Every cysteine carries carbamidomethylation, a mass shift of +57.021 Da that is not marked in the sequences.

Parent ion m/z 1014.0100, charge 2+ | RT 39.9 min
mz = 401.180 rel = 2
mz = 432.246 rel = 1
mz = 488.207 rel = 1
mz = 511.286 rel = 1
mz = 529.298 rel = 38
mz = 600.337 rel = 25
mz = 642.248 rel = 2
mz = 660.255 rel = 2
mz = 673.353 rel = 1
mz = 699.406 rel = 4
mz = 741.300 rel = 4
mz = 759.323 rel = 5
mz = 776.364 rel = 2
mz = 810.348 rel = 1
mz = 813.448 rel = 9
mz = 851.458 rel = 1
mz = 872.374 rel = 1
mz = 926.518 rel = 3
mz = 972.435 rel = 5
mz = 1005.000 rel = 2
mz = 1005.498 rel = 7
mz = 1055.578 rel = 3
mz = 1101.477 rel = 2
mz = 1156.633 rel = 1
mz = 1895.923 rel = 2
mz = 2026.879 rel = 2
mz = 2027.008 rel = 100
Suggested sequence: TGQNSGDVNVEINVAPGKDL (very high)
Precursor error: +4.3 ppm | Bonds covered: 12 of 19 | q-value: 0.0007
Peak labels: {"b4": 401.180, "y4": 432.246, "b5": 488.207, "y5-H2O": 511.286, "y5": 529.298, "y6": 600.337, "b7-H2O": 642.248, "b7": 660.255, "y7": 699.406, "b8": 759.323, "y8": 813.448, "y9": 926.518, "b10": 972.435, "precursor-H2O++": 1005.000, "precursor-NH3++": 1005.498, "y10": 1055.578, "b11": 1101.477, "b19": 1895.923, "precursor": 2027.008}

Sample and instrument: Sample species: Arabidopsis thaliana. Digestion protease: chymotrypsin.